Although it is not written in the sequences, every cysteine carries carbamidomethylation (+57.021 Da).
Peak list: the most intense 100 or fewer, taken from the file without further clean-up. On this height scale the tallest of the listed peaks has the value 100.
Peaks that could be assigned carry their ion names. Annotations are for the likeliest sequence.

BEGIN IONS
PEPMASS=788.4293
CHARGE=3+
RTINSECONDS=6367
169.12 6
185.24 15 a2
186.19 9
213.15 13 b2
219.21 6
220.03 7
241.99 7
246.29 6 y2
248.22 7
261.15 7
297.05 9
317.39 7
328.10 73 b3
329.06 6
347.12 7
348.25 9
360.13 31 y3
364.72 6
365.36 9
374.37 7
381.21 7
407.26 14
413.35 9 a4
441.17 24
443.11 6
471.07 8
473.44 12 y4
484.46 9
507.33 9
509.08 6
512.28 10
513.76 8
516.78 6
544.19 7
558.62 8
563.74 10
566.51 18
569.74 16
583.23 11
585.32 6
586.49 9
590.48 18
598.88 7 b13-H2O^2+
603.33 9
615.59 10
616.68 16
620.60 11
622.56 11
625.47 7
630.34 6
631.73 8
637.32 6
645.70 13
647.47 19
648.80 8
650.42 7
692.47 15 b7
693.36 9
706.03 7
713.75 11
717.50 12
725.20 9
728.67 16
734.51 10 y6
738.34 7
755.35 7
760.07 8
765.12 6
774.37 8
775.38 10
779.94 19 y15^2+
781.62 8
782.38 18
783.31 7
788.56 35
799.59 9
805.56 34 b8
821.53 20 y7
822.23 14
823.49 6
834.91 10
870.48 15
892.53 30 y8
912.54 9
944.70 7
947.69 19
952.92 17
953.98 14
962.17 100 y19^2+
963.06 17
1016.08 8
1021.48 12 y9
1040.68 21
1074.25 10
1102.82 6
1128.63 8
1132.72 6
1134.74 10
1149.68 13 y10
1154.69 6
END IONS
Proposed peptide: LVDLPPGLPAGALQEASNFLNAR (prob. 99%)
Modifications: none
Elemental formula: C106H171N29O32
Intensity explained: 33%
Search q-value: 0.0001
Protein: Heat-inducible transcription repressor HrcA (hrcA, A0A2N9AZ79)
Location: 184-206
Order not fixed by the main ion series: L1-V2, P5-G7, P9-L13, N18-F19, A22-R23

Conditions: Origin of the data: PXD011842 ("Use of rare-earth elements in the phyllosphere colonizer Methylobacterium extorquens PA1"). Species sampled: Methylorubrum extorquens PA1. Experimental condition: strain: PA1; material: bacterial cells. The proteins had been digested by trypsin. The spectra come from Orbitrap Fusion, and fragmentation was by HCD. Fragment tolerance: 0.5 m/z.